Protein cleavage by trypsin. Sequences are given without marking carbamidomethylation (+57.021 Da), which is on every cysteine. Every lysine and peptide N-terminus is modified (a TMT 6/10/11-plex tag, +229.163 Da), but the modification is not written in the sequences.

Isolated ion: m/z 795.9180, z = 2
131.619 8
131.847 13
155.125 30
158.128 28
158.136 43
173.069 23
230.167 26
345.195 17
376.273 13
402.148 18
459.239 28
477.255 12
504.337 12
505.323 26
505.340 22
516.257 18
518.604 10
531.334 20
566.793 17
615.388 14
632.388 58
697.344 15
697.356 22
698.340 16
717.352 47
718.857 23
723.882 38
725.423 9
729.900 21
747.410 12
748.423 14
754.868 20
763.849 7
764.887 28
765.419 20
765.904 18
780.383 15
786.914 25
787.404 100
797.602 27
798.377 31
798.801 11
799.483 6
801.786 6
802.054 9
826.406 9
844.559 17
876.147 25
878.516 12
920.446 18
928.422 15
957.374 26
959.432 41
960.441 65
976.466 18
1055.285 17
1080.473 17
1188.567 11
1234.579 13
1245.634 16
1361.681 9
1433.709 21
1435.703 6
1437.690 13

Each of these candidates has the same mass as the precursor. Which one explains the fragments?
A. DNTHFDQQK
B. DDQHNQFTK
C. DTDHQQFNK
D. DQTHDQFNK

A (DNTHFDQQK). For the b and y ions, the match counts are 9 for A, 2 for B, 3 for C and 2 for D.

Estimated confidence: 99%
Labelled peaks: [(376.273, "y1"), (504.337, "y2"), (632.388, "y3"), (747.410, "y4"), (566.793, "y7²⁺"), (345.195, "b1"), (459.239, "b2"), (697.344, "b4"), (959.432, "b6"), (826.406, "b5-H2O"), (786.914, "parent-H2O²⁺"), (787.404, "parent-NH3²⁺"), (230.167, "whole tag")]